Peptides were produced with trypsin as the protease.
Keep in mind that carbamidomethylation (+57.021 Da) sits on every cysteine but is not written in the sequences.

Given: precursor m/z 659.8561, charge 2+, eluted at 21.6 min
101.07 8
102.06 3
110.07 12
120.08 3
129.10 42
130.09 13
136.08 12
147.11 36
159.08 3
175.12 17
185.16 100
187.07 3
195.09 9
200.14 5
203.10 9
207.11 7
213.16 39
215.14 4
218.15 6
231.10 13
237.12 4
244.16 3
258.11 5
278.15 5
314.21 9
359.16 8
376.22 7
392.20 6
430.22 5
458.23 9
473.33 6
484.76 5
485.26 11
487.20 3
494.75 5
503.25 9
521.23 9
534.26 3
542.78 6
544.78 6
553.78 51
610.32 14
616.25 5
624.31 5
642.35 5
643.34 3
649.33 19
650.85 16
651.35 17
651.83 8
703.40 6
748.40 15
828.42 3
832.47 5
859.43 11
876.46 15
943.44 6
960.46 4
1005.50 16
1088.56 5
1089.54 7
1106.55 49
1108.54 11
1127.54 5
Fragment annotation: 147.11 y1 +K, 278.15 y2 +M, 392.20 y3 +N, 649.33 y5 +KE, 748.40 y6 +V, 876.46 y7 +Q, 1005.50 y8 +E, 1106.55 y9 +T, 553.78 y9++, 610.32 y10++ +I, 213.16 b2 +VI, 314.21 b3 +T, 129.10 y1-H2O, 130.09 y1-NH3, 859.43 y7-NH3, 430.22 y7-NH3++, 544.78 y9-H2O++, 185.16 a2, 650.85 parent-H2O++, 203.10 internal TE-CO, 215.14 internal IT, 231.10 internal TE, 258.11 internal EQ, 359.16 internal TEQ, 458.23 internal TEQV, 101.07 immonium Q, 102.06 immonium E, 651.35 parent-H2O++ isotope
Likeliest peptide: VITEQVKENMK 0.99
PTMs: none
Theoretical neutral mass: 1317.6962 Da
Mass error: +1.1 ppm
Explained intensity: 71%
Cleavages seen: 9 of 10
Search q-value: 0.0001